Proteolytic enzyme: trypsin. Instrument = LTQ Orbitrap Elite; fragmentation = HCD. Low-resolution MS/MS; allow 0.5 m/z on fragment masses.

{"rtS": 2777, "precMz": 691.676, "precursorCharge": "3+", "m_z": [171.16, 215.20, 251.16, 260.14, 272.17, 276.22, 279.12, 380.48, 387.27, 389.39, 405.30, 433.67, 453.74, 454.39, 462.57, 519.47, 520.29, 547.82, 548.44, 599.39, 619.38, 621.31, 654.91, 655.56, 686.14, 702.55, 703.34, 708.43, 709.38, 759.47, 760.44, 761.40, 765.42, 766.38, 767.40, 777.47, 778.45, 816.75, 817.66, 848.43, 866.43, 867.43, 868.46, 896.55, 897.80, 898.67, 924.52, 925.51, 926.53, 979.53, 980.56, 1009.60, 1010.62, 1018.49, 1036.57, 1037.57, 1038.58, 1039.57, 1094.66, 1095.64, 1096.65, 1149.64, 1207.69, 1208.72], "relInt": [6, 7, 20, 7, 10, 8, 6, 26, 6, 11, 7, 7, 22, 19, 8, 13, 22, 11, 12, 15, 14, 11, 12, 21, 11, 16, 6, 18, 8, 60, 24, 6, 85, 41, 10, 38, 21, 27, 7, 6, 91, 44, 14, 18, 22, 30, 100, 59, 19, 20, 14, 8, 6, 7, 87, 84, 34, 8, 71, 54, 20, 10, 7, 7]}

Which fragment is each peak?
m/z 924.52: b8
m/z 866.43: y8
m/z 1036.57: y10
m/z 765.42: y7
m/z 1094.66: b10
m/z 759.47: b7-18
m/z 925.51: b8 iso1
m/z 1095.64: b10 iso1
m/z 867.43: y8 iso1
m/z 766.38: y7 iso1
m/z 520.29: y4 or b4
m/z 979.53: y9
m/z 708.43: y6
m/z 896.55: a8
m/z 619.38: b5
m/z 980.56: y9 iso1
m/z 519.47: b9^2+
m/z 654.91: b12^2+
m/z 547.82: b10^2+
m/z 621.31: y5
m/z 389.39: b7^2+
m/z 1149.64: y11
m/z 276.22: y2
m/z 709.38: y6 iso1
m/z 1207.69: b11
m/z 405.30: y3
m/z 1018.49: y10-18
m/z 1208.72: b11 iso1
m/z 433.67: y8^2+
m/z 848.43: y8-18
m/z 387.27: y3-18

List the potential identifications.
RYAEVASFIGITGSTDEEK, very high

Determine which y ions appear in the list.
y2, y3, y5, y6, y7, y8, y9, y10 and y11.

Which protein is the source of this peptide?
Aldehyde-alcohol dehydrogenase (Ccel_3198, B8I0G2, Ruminiclostridium cellulolyticum), residues 778 to 796.